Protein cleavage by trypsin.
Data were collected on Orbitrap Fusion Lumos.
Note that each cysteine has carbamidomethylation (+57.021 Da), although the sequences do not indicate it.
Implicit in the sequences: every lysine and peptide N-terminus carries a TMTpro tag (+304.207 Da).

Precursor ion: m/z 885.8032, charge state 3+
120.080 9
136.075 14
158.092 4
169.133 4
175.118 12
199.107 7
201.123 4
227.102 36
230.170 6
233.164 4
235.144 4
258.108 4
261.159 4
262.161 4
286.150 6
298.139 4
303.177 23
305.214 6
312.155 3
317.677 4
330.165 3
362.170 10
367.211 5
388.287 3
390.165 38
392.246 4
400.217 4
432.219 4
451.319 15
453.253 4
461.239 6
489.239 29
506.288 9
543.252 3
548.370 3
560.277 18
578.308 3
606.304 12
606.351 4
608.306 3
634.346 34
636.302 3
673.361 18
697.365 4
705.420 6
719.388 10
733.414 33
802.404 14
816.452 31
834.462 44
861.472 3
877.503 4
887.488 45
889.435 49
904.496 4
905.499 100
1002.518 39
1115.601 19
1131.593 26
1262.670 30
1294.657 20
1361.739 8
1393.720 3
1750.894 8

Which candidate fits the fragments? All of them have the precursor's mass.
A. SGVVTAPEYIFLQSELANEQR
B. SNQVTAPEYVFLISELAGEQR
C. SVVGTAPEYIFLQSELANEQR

B

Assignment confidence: confident
Assignments:
y1	175.118
y2	303.177
y3	432.219
y4	489.239
y5	560.277
y6	673.361
y7	802.404
y8	889.435
y9	1002.518
y10	1115.601
y11	1262.670
y12	1361.739
y15	1750.894
b1	392.246
b2	506.288
b3	634.346
b4	733.414
b5	834.462
b6	905.499
b8	1131.593
b9	1294.657
b10	1393.720
y1-NH3	158.092
y2-NH3	286.150
y5-NH3	543.252
b5-H2O	816.452
b6-H2O	887.488
a3	606.351
a4	705.420
a6	877.503
internal PE-CO	199.107
internal VT	201.123
internal PE	227.102
internal FL-CO	233.164
internal EQ	258.108
internal FL	261.159
internal APE	298.139
internal ISE-H2O	312.155
internal ISE	330.165
internal PEY	390.165
internal QVTA	400.217
internal PEYVF	636.302
immonium F	120.080
immonium Y	136.075
whole tag	305.214